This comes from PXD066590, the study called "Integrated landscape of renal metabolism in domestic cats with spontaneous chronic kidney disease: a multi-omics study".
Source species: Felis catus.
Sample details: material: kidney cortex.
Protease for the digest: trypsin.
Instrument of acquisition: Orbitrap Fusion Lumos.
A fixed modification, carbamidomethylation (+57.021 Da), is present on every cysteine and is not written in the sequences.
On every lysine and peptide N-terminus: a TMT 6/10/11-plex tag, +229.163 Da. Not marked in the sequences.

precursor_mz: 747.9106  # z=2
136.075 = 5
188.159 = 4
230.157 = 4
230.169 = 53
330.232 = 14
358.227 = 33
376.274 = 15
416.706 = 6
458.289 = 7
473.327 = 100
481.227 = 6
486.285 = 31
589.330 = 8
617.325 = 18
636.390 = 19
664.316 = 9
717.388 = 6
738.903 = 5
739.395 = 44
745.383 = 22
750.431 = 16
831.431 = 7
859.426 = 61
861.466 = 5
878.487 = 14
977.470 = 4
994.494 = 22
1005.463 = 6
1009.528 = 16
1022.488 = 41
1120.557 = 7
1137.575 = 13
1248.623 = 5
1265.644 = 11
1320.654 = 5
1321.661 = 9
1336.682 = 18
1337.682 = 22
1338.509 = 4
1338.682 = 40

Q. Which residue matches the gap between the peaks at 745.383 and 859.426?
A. Gap 114.043: asparagine (N), residue mass 114.043.

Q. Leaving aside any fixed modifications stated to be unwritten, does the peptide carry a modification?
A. The answer is no.

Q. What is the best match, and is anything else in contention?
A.
1. QQMQNYPK (confidence 0.99)

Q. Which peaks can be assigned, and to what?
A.
* 376.274 = y1
* 473.327 = y2
* 636.390 = y3
* 750.431 = y4
* 878.487 = y5
* 1009.528 = y6
* 358.227 = b1
* 486.285 = b2
* 617.325 = b3
* 745.383 = b4
* 859.426 = b5
* 1022.488 = b6
* 861.466 = y5-NH3
* 1120.557 = y7-NH3
* 1005.463 = b6-NH3
* 330.232 = a1
* 458.289 = a2
* 589.330 = a3
* 717.388 = a4
* 831.431 = a5
* 994.494 = a6
* 738.903 = precursor-H2O^2+
* 739.395 = precursor-NH3^2+
* 136.075 = Y immonium
* 230.169 = tag ion

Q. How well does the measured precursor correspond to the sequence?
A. m/z calculated: 747.9106. Resulting error: 0.0 ppm.